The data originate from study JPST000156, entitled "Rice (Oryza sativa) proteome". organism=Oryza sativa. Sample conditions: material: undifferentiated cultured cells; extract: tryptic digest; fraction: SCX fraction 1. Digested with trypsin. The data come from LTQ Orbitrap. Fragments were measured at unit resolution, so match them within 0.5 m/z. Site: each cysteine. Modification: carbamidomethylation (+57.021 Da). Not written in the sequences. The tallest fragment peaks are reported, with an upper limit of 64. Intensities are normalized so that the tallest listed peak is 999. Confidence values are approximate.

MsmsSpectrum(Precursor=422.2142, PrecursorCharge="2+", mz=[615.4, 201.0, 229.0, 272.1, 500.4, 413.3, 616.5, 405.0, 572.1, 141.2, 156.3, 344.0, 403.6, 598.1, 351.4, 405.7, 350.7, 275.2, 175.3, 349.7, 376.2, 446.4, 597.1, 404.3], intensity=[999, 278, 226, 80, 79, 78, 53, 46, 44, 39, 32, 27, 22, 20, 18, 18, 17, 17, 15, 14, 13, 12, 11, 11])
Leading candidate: DIDDLPR (95%)
Mods: none; Elemental formula: C35H58N10O14; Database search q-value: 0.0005; Neutral mass: 842.414 Da; Order not fixed by the main ion series: D1-I2, D4-L5, P6-R7
Explained peaks: y2 (272.1), y4 (500.4), y5 (615.4), b2 (229.0), b3 (344.0), b5 (572.1), y5-NH3 (598.1), a2 (201.0), precursor-H2O++ (413.3), y5 isotope (616.5)